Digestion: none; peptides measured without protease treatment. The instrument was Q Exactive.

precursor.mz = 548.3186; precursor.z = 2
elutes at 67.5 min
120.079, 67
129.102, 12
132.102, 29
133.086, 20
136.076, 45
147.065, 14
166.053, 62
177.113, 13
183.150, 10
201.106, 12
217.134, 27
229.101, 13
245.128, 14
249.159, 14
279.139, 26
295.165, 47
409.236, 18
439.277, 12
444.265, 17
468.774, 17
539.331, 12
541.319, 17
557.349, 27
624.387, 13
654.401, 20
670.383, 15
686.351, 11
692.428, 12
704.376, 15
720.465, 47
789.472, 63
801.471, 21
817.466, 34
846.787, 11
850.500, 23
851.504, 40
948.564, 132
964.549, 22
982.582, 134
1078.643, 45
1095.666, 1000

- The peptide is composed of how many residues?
  A total of 9 residues.

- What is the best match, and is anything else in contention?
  {"FPMAKLLYL": 0.99}

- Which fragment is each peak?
  132.10 is y(1), 295.17 is y(2), 720.47 is y(6), 851.50 is y(7), 948.56 is y(8), 245.13 is b(2), 801.47 is b(7), 217.13 is a(2), 444.27 is int. MAKL, 541.32 is int. PMAKL, 654.40 is int. PMAKLL, 120.08 is immonium F, 136.08 is immonium Y